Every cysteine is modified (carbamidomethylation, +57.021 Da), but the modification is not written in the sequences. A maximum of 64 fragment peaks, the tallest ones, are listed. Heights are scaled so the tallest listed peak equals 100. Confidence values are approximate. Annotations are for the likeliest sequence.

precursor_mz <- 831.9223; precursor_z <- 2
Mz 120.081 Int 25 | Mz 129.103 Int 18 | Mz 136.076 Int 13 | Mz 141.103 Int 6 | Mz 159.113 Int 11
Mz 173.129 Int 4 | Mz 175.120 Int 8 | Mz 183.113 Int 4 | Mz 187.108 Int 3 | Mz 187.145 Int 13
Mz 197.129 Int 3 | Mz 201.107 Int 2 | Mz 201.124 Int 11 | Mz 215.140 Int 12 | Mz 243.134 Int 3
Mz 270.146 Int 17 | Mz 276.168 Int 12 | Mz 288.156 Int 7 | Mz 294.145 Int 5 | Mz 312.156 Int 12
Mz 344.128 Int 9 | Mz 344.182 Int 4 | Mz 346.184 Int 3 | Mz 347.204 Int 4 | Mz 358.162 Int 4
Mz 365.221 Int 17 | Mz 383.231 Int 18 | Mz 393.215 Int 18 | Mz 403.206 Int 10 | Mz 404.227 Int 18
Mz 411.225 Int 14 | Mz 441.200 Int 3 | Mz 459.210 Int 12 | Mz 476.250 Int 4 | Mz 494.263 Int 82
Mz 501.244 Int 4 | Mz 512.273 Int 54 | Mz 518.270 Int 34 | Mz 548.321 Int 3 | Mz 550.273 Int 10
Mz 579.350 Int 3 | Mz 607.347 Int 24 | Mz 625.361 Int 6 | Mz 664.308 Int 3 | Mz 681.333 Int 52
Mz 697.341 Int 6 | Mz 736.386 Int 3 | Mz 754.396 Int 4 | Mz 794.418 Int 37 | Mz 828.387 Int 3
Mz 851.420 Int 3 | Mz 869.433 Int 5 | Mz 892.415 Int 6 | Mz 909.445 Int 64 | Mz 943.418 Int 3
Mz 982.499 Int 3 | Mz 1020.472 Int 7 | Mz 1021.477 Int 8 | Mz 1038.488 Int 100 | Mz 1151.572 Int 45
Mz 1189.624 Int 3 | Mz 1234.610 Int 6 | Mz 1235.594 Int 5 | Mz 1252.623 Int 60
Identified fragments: y1 = 175.120, y2 = 276.168, y3 = 347.204, y4 = 404.227, y5 = 518.270, y6 = 681.333, y7 = 794.418, y8 = 909.445, y9 = 1038.488, y10 = 1151.572, y11 = 1252.623, b3 = 312.156, b4 = 411.225, b5 = 512.273, b6 = 625.361, b7 = 754.396, b8 = 869.433, y5-NH3 = 501.244, y6-NH3 = 664.308, y8-NH3 = 892.415, y9-H2O = 1020.472, y11-H2O = 1234.610, y11-NH3 = 1235.594, b3-H2O = 294.145, b4-H2O = 393.215, b5-H2O = 494.263, b6-H2O = 607.347, b7-H2O = 736.386, b8-H2O = 851.420, a2 = 197.129, a4 = 383.231, int SV-CO = 159.113, int LS-CO = 173.129, int LS-H2O = 183.113, int SV = 187.108, int TL-CO = 187.145, int LS = 201.124, int TL = 215.140, int LE = 243.134, int SVT-H2O = 270.146, int SVT = 288.156, int TLE = 344.182, int LED = 358.162, int TLED = 459.210, imm. Y = 136.076, y9-H2O isotope = 1021.477
Putative peptide: [Gln->pyro-Glu]-QLSVTLEDLYNGATR (very high)
Modifications: cyclisation to pyroglutamate on the N-terminus | Monoisotopic mass: 1661.8261 Da | Mass error: +2.4 ppm | Matched intensity: 86% | Protein's organism: Homo sapiens | Precursor neutral mass: 1661.830 Da | Residues the ladder does not order: Q1-S3

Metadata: The sample under study is from Homo sapiens. Which fragmentation method? HCD.